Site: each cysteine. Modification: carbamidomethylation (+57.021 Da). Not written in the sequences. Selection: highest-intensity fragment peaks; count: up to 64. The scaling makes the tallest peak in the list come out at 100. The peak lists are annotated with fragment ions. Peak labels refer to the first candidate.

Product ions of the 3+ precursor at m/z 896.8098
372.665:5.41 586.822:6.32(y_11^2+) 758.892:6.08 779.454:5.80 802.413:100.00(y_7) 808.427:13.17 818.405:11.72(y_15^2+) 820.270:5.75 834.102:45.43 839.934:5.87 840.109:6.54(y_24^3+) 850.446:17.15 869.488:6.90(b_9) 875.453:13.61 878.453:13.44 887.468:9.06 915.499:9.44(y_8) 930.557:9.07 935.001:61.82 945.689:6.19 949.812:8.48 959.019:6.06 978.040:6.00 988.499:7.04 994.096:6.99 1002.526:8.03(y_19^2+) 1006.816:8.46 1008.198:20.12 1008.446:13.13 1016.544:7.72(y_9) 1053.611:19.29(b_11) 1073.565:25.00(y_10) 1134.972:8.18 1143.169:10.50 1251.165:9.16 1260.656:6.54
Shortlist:
1. AVPGFNVIAAINEGYVGTLPMNEALK, probability 90%
Modified residues: none | Cleavages seen: 9 of 25 | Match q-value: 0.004 | Source protein: Uncharacterized protein SAV1409 (SAV1409, Q99U78) | Position in protein: 136-161 | Species: Staphylococcus aureus | Residues whose order the peaks leave open: A1-V2, P3-V7, I8-A9, A10-I11, N12-Y15, P20-K26

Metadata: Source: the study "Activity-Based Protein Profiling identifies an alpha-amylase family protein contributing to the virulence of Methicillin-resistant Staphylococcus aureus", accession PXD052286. The biological material was derived from Staphylococcus aureus. Recorded for this sample: strain: USA300 JE2; material: cells; medium: tryptic soy agar with 100 mM MgCl2; time: 24 h growth; extract: streptavidin enrichment of probe-labelled proteins. Digestion: trypsin. Note that the data were acquired on LTQ Orbitrap with CID fragmentation.